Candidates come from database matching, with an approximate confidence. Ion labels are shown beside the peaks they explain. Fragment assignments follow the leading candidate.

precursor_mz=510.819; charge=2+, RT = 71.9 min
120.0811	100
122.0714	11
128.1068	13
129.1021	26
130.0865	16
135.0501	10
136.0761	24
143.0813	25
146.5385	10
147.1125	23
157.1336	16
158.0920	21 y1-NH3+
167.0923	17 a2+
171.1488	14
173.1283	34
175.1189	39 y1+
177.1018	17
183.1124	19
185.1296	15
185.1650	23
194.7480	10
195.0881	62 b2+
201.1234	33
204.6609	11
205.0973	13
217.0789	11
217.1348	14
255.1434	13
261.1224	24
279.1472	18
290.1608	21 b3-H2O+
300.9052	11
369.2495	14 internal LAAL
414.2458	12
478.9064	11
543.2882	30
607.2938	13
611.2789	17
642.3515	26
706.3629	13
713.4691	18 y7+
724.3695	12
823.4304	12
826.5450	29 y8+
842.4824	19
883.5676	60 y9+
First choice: HGLAALLIGR
Probability correct: 90%
Mods: none; Molecular formula: C46H81N15O11; Calculated mass: 1019.6240 Da; Share of listed intensity explained: 28%; Bond coverage: 4 of 9; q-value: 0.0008; Protein match: Membrane protein (PMI3700, B4EXQ0); Location: 121-130; Taxon: Proteus mirabilis

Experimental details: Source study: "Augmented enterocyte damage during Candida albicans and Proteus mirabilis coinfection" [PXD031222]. The study covers Candida albicans and Proteus mirabilis HI4320. Conditions of this sample: strain: HI4320; medium: KBM cell culture medium; treatment: none (unconditioned medium); time: 5 h. Proteins were subjected to digestion with trypsin. Instrument of acquisition: Q Exactive HF.